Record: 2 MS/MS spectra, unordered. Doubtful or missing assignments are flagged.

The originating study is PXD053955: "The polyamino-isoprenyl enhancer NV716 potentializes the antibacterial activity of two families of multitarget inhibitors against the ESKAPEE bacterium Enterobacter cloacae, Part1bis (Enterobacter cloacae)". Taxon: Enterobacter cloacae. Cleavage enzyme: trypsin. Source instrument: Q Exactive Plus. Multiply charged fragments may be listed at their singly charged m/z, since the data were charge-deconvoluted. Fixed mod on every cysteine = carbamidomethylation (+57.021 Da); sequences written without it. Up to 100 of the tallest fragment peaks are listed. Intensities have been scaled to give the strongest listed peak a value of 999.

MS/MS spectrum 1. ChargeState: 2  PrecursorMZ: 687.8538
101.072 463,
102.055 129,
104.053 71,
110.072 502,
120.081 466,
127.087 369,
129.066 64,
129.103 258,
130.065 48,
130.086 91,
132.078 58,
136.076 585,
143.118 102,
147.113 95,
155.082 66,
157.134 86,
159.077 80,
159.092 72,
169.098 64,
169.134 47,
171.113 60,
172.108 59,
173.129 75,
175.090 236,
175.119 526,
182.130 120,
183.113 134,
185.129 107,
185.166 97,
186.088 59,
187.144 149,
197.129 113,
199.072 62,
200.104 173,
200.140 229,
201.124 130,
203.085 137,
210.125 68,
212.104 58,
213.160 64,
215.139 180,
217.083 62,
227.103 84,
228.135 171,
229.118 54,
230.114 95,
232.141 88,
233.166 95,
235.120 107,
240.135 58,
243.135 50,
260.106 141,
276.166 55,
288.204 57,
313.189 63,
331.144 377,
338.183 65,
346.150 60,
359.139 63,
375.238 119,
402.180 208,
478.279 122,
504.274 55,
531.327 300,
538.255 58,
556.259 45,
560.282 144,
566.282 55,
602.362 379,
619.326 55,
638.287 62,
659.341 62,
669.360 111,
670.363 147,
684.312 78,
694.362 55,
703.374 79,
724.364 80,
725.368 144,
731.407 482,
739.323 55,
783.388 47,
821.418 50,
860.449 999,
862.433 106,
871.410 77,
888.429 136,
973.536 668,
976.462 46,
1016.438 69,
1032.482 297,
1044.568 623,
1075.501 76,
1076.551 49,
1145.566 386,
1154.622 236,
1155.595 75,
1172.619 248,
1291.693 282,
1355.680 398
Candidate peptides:
  AMQALEEAGVVTR (prob. 0.75)
  AMQALEAEGVVTR (prob. 0.25)
The evidence is split between these peptides.
Annotated peaks (top candidate):
- immonium Q, 101.072
- immonium E, 102.055
- immonium M, 104.053
- a2, 175.090
- y1, 175.119
- b2, 203.085
- int AGV, 228.135
- y2, 276.166
- int QAL, 313.189
- b3, 331.144
- y3, 375.238
- b4, 402.180
- y5, 531.327
- y6, 602.362
- y7, 731.407
- y8, 860.449
- y9, 973.536
- y10, 1044.568
- y11-18, 1154.622
- y11-17, 1155.595
- y11, 1172.619

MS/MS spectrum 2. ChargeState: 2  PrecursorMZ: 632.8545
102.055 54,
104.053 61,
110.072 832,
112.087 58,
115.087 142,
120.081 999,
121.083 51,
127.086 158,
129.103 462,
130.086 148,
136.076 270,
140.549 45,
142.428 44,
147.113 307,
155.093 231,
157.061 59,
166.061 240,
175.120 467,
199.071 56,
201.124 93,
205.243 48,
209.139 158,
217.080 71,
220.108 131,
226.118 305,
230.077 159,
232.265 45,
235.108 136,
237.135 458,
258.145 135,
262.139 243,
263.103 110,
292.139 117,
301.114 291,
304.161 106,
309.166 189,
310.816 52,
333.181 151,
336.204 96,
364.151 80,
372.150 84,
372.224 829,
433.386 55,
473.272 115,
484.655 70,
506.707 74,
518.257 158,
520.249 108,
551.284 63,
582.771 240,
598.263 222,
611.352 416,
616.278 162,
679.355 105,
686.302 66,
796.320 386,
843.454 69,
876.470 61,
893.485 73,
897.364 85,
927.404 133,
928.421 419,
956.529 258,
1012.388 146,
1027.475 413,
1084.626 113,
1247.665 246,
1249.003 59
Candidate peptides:
  HK[Carbamyl]LEQITPQK (prob. 0.70)
  [Carbamyl]-HKLEQITPQK (prob. 0.20)
The fragments leave the site open.
Annotated peaks (top candidate):
- immonium E, 102.055
- immonium H, 110.072
- y1-18, 129.103
- y1-17, 130.086
- y1, 147.113
- y2-17, 258.145
- b2-17, 292.139
- b2, 309.166
- y3, 372.224
- y4, 473.272
- b4, 551.284
- b5, 679.355
- y7, 843.454
- b7-17, 876.470
- b7, 893.485
- y8, 956.529